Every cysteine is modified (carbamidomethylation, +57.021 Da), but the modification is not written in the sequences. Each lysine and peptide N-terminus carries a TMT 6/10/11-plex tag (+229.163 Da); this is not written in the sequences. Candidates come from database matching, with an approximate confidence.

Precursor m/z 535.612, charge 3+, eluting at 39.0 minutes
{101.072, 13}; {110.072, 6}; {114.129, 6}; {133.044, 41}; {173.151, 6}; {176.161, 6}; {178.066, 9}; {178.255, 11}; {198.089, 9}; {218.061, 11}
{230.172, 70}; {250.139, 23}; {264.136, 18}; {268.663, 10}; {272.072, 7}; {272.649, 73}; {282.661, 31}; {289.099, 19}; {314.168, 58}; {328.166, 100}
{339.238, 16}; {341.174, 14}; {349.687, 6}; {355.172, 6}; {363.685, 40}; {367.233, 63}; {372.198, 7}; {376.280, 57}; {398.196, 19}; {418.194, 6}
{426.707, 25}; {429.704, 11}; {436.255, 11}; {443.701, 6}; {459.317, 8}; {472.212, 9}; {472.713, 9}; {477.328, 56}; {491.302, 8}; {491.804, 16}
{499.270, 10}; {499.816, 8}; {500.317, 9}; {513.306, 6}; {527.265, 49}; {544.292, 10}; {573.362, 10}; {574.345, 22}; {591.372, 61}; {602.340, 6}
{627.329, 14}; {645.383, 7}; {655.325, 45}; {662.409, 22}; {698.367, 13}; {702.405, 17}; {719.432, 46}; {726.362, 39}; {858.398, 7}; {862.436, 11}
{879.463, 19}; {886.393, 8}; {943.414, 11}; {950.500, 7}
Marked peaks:
y1 +K 376.280
y2 +T 477.328
y3 +N 591.372
y4 +A 662.409
y5 +G 719.432
y6 +C 879.463
y7 +A 950.500
b1 +H 367.233
b2 +C 527.265
b2++ 264.136
b3 +Q 655.325
b3++ 328.166
b4 +A 726.362
b4++ 363.685
b5 +C 886.393
b5++ 443.701
b6 +G 943.414
b6++ 472.212
y2-H2O 459.317
y3-H2O 573.362
y3-NH3 574.345
y4-NH3 645.383
y5-NH3 702.405
y6-NH3 862.436
b4-NH3++ 355.172
a1 339.238
a2 499.270
a3 627.329
a4 698.367
a5 858.398
int. CG 218.061
int. CQ 289.099
immonium Q 101.072
immonium H 110.072
immonium C(cam) 133.044
whole tag 230.172
b6++ isotope 472.713
Suggested sequence: HCQACGANTK
Est. probability: 0.99
Matched intensity: 70% | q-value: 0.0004 | Organism: Desulfitobacterium hafniense | Precursor neutral mass: 1603.814 Da | Order not fixed by the main ion series: none

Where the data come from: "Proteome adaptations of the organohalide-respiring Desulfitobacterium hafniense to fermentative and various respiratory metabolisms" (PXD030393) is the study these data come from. The origin of the sample is Desulfitobacterium hafniense DCB-2. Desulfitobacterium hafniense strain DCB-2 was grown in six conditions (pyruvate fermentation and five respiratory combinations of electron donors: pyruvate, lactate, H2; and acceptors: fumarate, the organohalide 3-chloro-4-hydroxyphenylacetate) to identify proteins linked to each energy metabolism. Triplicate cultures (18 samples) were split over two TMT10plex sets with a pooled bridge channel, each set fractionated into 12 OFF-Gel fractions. Sample conditions: strain: DCB-2; material: cells; extract: OFF-Gel peptide fraction; fraction: 12. Peptides were generated by digestion with trypsin. The fragmentation method was HCD, and the measurements were made on Orbitrap Fusion Lumos.